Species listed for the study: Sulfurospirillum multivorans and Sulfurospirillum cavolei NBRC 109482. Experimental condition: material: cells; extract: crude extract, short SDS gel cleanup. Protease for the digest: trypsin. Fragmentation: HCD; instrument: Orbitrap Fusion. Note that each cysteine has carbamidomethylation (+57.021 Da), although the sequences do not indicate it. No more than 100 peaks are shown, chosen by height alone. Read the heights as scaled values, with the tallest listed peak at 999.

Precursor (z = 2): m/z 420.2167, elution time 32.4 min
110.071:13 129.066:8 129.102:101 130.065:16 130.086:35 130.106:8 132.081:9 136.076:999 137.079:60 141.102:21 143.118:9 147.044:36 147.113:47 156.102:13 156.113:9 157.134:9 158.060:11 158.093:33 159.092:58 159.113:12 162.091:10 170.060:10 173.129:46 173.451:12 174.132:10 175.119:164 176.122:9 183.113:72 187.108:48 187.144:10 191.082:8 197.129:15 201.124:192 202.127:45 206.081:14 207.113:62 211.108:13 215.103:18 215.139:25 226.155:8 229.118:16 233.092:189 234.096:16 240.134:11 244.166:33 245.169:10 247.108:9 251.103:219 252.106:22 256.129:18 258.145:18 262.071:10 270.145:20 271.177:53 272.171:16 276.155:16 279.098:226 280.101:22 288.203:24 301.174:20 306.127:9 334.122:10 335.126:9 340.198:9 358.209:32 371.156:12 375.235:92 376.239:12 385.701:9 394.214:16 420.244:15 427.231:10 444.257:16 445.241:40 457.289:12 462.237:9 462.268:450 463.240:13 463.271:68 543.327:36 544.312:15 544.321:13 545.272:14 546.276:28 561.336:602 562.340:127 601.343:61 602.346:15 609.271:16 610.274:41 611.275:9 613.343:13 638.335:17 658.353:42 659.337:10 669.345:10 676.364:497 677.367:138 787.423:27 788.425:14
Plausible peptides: {"YDVSSLR": "99%"}
Modifications: none | Precursor mass error: +0.4 ppm | Backbone bonds with an ion: 6 of 6 | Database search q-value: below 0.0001 | Precursor neutral mass: 838.419 Da | Residues whose order the peaks leave open: none
Explained peaks: imm Y = 136.076 | imm Y 13C = 137.079 | y1-NH3 = 158.093 | int. VS-CO = 159.113 | int. SL-CO = 173.129 | int. SL-CO 13C = 174.132 | y1 = 175.119 | y1 13C = 176.122 | int. SL-H2O = 183.113 | int. VS = 187.108 | int. SL = 201.124 | int. SL 13C = 202.127 | int. DV = 215.103 | a2 = 251.103 | a2 13C = 252.106 | y2-NH3 = 271.177 | b2 = 279.098 | b2 13C = 280.101 | y2 = 288.203 | y3-NH3 = 358.209 | y3 = 375.235 | y3 13C = 376.239 | y4-H2O = 444.257 | y4-NH3 = 445.241 | y4 = 462.268 | y4 13C = 463.271 | y5-H2O = 543.327 | y5-NH3 = 544.312 | y5 = 561.336 | y5 13C = 562.340 | y6-H2O = 658.353 | y6-NH3 = 659.337 | y6 = 676.364 | y6 13C = 677.367